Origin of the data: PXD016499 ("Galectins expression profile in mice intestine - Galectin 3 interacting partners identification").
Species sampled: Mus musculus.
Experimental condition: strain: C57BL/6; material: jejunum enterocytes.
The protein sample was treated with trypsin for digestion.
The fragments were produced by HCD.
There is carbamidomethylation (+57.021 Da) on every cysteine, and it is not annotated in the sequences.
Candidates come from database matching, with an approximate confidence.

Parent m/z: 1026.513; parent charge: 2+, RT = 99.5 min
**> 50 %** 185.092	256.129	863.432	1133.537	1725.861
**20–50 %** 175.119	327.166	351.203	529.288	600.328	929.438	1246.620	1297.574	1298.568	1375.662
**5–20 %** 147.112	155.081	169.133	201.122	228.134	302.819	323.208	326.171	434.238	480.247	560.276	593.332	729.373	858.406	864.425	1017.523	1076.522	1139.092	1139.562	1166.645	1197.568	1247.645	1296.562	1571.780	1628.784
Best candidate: [Acetyl]-AAAAPGPVELGFAEEAPAWR (almost certain, 99%)
Modified residues: acetylation on the N-terminus | Chemical formula: C94H138N24O28 | Theoretical neutral mass: 2051.0112 Da | Intensity explained: 76% | Neutral mass: 2051.011 Da
Marked peaks: 155.081 is internal-PG, 175.119 is y1, 185.092 is b2, 228.134 is a3, 256.129 is b3, 326.171 is internal-PVE, 327.166 is b4, 351.203 is internal-PGPV, 480.247 is internal-PGPVE, 529.288 is y4, 560.276 is b7-H2O, 593.332 is internal-PGPVEL, 600.328 is y5, 729.373 is y6, 858.406 is y7, 863.432 is y16 2+, 929.438 is y8, 1076.522 is y9, 1133.537 is y10, 1246.620 is y11, 1375.662 is y12, 1571.780 is y14, 1725.861 is y16